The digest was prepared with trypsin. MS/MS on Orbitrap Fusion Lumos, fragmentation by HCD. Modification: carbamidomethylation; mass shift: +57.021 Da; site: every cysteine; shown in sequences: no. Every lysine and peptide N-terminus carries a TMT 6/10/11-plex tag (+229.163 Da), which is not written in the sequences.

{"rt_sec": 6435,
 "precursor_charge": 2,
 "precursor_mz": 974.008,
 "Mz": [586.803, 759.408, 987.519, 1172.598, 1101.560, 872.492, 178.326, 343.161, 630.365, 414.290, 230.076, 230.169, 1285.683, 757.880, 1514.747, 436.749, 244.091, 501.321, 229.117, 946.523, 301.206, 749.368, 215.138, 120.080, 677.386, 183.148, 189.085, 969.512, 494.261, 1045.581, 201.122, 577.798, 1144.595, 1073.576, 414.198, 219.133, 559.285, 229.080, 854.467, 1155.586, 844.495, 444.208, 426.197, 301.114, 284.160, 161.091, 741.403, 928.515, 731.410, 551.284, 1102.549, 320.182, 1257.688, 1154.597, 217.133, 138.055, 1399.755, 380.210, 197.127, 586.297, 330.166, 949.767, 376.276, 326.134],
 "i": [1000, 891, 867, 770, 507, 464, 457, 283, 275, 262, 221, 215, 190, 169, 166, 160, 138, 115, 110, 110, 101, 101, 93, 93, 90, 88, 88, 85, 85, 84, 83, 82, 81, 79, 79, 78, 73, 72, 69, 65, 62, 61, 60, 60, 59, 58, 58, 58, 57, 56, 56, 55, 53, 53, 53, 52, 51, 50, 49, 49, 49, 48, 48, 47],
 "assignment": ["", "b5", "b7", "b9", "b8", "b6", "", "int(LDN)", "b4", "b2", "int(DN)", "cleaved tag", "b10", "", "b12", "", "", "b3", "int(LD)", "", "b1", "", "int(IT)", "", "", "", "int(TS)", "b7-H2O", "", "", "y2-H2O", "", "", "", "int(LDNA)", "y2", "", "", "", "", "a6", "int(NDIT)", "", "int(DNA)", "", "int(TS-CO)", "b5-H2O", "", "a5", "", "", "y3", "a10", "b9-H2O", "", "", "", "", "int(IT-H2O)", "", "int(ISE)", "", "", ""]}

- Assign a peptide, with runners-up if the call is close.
  AISEELDNALNDITSL
Match probability: 0.99